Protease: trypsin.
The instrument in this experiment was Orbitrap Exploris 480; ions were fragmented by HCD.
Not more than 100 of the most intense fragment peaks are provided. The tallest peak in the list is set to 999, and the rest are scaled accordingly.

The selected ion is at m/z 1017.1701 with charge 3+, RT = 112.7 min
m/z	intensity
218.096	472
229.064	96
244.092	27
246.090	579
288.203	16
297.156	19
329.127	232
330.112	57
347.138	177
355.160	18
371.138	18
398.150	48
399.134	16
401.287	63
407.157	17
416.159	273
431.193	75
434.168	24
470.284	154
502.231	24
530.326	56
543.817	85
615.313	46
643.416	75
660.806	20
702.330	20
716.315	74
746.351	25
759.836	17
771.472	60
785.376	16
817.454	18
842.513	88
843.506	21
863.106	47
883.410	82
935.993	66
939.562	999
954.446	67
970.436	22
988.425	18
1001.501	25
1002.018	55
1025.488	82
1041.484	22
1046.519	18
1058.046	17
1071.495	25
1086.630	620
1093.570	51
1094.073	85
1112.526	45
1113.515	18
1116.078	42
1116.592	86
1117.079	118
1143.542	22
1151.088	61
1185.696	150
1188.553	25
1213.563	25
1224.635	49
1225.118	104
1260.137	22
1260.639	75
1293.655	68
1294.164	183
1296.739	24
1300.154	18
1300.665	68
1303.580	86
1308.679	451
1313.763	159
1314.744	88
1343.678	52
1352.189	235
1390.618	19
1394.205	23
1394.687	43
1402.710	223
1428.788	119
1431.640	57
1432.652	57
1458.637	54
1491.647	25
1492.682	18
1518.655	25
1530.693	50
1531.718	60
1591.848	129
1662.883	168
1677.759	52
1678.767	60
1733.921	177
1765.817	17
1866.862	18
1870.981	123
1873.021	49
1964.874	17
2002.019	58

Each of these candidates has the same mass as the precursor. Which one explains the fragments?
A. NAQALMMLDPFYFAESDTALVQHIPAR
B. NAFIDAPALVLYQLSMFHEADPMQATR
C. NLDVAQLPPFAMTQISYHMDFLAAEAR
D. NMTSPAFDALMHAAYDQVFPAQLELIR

Candidate D.

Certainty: almost certain, 99%
Peak annotations:
939.562 y8
1086.630 y9
246.090 b2
218.096 a2
1308.679 y23^2+
416.159 b4-H2O
1352.189 y24^2+
329.127 b3-H2O
1402.710 y25^2+
347.138 b3
1733.921 y15
1662.883 y14
1313.763 y11
470.284 y8^2+
1185.696 y10
1591.848 y13
1870.981 y16
1428.788 y12
229.064 b2-NH3
842.513 y7
1094.073 y19^2+ 13C
543.817 y9^2+
431.193 int PAFD
643.416 y5
935.993 y16^2+
401.287 y3
1151.088 y20^2+
771.472 y6
2002.019 y17
330.112 b3-NH3
530.326 y4
1458.637 b14
1343.678 y24-NH3^2+
1093.570 y19^2+
1224.635 y21^2+
615.313 int PAFDAL
244.092 int DQ
1001.501 y17^2+
434.168 b4
1296.739 y11-NH3
502.231 int PAFDA
1394.205 y25-NH3^2+
1260.137 y22^2+
297.156 int PAQ
1300.154 y23-NH3^2+
1058.046 y18^2+
407.157 int YDQ
288.203 y2